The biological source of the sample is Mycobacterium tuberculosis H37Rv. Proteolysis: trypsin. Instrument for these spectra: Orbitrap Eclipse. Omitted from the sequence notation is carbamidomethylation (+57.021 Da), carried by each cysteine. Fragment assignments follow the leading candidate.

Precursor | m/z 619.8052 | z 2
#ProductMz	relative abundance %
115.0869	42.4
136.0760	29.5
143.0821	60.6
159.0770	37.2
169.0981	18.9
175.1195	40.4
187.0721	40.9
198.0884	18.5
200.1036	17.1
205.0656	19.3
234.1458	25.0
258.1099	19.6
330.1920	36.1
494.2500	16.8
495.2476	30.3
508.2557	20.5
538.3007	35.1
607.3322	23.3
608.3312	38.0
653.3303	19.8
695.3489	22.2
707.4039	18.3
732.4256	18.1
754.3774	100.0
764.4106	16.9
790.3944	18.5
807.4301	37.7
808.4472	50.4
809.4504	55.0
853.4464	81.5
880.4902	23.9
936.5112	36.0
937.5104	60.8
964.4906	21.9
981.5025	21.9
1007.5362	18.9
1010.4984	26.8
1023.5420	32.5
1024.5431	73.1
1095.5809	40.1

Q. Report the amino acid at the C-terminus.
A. Residue: arginine (R).

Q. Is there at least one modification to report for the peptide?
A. Nope.

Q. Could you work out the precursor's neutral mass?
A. Neutral mass = 2 × (m/z − 1.00728) = 1237.596 Da.

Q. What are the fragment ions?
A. 175.1195 = y1 +R | 538.3007 = y4 +SYL | 653.3303 = y5 +D | 754.3774 = y6 +T | 853.4464 = y7 +V | 981.5025 = y8 +Q | 187.0721 = b2 +DA | 258.1099 = b3 +A | 159.0770 = a2 | 136.0760 = imm(Y)

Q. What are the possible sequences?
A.
1. DAAQVTDSYLR - 99%

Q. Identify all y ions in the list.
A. y1, y4, y5, y6, y7 and y8.

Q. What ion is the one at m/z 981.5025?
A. m/z 981.5025 is identified as y8, representing the last 8 residues (QVTDSYLR), charge 1+.

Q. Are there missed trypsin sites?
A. Count: 0.

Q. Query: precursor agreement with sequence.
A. The calculated m/z equals 619.8042; accordingly, the error equals +1.6 ppm.